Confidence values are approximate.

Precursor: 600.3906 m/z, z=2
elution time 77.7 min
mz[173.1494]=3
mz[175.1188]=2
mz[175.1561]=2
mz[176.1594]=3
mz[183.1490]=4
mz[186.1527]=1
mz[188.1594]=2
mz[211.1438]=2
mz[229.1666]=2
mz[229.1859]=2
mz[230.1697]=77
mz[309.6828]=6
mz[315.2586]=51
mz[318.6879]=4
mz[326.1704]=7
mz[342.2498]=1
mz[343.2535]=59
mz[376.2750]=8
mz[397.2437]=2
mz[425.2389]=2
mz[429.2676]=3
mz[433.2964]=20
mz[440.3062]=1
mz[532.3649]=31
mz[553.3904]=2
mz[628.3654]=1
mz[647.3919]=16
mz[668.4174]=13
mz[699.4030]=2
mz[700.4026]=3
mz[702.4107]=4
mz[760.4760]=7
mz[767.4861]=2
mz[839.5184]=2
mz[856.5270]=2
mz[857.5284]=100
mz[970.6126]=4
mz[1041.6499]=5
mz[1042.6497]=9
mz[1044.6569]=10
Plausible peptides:
1) [+229.1629]-IPLDVGK[+229.1629] [99%]
Mods: a TMT 6/10/11-plex tag on the N-terminus and a TMT 6/10/11-plex tag on K7 | Matched intensity: 86% | Bonds covered: 6 of 6 | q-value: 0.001 | Taxon: Drosophila melanogaster | Measured neutral mass: 1198.767 Da | Residues whose order the peaks leave open: none
Peak annotations: 857.5284 is y6, 230.1697 is intact tag, 343.2535 is b1, 315.2586 is a1, 532.3649 is y3, 433.2964 is y2, 647.3919 is y4, 668.4174 is b4, 376.2750 is y1, 326.1704 is internal PLD, 760.4760 is y5, 183.1490 is internal PL-CO, 429.2676 is y6(2+), 839.5184 is y6-H2O, 767.4861 is b5, 211.1438 is internal PL, 553.3904 is b3, 425.2389 is internal PLDV, 440.3062 is b2

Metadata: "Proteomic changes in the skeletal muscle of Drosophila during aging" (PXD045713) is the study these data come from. The sample is from Drosophila melanogaster. Sample details: run type: fraction series; strain: w1118; material: thorax (skeletal muscle), male; mixed conditions: age 1 week and 8 weeks; fraction: 3. The protease used was trypsin. Measured on Orbitrap Fusion (HCD).